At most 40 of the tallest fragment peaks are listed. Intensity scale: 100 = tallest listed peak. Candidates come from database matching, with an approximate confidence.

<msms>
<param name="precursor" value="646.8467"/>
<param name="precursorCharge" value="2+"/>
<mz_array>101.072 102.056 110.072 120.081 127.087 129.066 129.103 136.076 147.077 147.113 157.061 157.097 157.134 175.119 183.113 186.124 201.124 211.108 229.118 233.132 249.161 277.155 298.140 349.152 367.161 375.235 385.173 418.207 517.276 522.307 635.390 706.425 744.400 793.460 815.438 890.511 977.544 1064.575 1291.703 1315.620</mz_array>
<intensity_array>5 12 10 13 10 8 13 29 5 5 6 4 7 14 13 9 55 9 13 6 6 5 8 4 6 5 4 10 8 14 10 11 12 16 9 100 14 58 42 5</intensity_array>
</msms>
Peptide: EVSSPSAIFLSR [99%]
Mass error: +1.3 ppm
Intensity explained: 60%
From protein: DNA repair protein RadA (radA, A0A7H8U9C8)
Location: 280-291
Protein's organism: Enterobacter cloacae
Neutral mass: 1291.679 Da
Ions assigned: 175.12: y1; 375.24: y3; 522.31: y4; 635.39: y5; 706.43: y6; 793.46: y7; 890.51: y8; 977.54: y9; 1064.58: y10; 229.12: b2; 211.11: b2-H2O; 298.14: b3-H2O; 385.17: b4-H2O; 102.06: a1; 201.12: a2; 120.08: imm F

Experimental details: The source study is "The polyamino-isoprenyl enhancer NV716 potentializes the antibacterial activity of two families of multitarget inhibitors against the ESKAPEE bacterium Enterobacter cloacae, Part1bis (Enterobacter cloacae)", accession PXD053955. The sample was prepared from Enterobacter cloacae. Proteolysis: trypsin. Acquisition was done on Q Exactive Plus. Note that fragments of known charge are reported as if singly charged.